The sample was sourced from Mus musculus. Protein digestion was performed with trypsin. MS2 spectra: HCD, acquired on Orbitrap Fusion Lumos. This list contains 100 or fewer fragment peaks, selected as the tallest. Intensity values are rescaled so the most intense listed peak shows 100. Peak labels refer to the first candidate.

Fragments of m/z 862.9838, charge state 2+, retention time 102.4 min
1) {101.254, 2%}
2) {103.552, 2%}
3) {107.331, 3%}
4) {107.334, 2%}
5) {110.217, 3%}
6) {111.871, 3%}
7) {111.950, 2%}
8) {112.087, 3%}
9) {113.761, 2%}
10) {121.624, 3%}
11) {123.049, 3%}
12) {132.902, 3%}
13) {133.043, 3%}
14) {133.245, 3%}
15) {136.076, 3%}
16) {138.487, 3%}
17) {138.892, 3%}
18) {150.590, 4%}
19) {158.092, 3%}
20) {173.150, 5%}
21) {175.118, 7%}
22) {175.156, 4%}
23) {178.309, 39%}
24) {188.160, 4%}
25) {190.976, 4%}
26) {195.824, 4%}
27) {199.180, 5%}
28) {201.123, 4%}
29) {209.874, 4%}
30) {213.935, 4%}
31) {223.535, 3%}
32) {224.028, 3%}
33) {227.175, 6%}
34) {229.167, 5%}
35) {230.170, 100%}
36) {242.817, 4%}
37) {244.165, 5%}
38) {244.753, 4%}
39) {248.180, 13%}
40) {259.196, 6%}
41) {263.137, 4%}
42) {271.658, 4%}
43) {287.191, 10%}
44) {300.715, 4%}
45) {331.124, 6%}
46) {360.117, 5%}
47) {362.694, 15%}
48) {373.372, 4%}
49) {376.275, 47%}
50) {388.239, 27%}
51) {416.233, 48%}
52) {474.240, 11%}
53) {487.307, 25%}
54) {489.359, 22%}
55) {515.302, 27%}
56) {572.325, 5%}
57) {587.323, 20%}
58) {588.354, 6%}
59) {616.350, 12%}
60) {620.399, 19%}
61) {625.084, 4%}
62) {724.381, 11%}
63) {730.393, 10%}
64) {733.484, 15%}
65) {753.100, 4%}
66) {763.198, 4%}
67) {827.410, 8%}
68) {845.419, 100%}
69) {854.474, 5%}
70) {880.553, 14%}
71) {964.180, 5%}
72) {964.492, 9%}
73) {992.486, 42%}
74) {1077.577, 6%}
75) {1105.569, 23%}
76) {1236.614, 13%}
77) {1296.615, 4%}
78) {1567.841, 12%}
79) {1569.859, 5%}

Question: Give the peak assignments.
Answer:
y(1) 376.275
y(2) 489.359
y(3) 620.399
y(4) 733.484
y(5) 880.553
b(1) 287.191
b(2) 416.233
b(3) 515.302
b(4) 616.350
b(5) 730.393
b(6) 845.419
b(7) 992.486
b(8) 1105.569
b(9) 1236.614
b(6)-H2O 827.410
a(1) 259.196
a(2) 388.239
a(3) 487.307
a(4) 588.354
a(7) 964.492
a(8) 1077.577
precursor-NH3^2 854.474
int. VT 201.123
int. TND 331.124
cleaved tag 230.170

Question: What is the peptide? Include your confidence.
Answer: [+229.1629]-GEVTNDFIMLK[+229.1629] [0.99]

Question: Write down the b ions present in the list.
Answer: b1, b2, b3, b4, b5, b6, b7, b8 and b9.

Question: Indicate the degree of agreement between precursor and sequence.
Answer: Theoretical m/z 862.9865; mass error -3.1 ppm.

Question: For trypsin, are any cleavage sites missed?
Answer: No missed sites.